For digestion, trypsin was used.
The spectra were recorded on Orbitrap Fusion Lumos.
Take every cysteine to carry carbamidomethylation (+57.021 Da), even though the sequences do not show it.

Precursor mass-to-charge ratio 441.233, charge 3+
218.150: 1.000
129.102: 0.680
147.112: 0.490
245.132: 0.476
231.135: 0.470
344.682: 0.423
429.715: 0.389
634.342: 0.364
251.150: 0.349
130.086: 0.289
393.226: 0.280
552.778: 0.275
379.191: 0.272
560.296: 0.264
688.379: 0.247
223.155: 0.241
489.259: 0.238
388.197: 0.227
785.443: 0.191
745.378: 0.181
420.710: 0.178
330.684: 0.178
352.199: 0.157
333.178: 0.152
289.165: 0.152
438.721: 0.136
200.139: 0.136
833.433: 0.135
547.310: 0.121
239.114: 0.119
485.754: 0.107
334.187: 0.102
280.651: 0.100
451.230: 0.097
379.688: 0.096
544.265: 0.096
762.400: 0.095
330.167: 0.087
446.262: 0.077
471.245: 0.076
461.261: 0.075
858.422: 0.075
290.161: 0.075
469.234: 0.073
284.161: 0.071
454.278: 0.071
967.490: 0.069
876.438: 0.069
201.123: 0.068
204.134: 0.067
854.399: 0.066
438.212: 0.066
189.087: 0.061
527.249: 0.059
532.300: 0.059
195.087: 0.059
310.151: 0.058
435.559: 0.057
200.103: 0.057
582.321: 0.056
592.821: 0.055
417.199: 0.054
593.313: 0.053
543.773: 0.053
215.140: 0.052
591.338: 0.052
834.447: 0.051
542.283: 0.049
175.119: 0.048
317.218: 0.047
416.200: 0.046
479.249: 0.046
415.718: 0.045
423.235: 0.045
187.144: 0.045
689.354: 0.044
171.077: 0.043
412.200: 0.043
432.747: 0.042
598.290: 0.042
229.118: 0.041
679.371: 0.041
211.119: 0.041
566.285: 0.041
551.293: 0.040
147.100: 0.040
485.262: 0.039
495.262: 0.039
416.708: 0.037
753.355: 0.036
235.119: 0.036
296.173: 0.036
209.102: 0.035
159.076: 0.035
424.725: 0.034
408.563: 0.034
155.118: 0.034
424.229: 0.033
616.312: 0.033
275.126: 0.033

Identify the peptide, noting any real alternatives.
HLTHAQSTLDAK
Reliability: 0.99

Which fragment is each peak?
218.150	y2
129.102	y1-H2O
147.112	y1
245.132	b4 2+
344.682	b6 2+
429.715	b8-H2O 2+
634.342	y6
251.150	b2
130.086	y1-NH3
552.778	b10 2+
379.191	b7-H2O 2+
560.296	b5
223.155	a2
489.259	b4
388.197	b7 2+
745.378	y7-NH3
352.199	b3
333.178	y3
438.721	b8 2+
200.139	y2-H2O
833.433	y8
547.310	y5
239.114	int TH
485.754	y9 2+
334.187	b3-H2O
280.651	b5 2+
379.688	b7-NH3 2+
544.265	b10-NH3 2+
762.400	y7
330.167	int TLD
446.262	y4
471.245	b4-H2O
461.261	a4
858.422	b8-H2O
876.438	b8
201.123	y2-NH3
438.212	int THAQ
189.087	int ST
532.300	a5
310.151	int THA
435.559	parent-NH3 3+
200.103	int AQ
592.821	y11 2+
417.199	int STLD
543.773	b10-H2O 2+
215.140	int LT
542.283	b5-H2O
423.235	int LTHA
187.144	int LT-CO
171.077	int ST-H2O
229.118	int LD
211.119	int TH-CO
495.262	b9 2+
209.102	int HA

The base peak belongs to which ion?
For m/z 218.150, the assignment is y2: the last 2 residues (AK), charge 1+.

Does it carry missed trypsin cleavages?
No.

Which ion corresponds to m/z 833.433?
The ion at m/z 833.433 is y8, corresponding to the last 8 residues (AQSTLDAK), charge 1+.

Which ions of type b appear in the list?
b2, b3, b4, b5, b6, b7, b8, b9 and b10.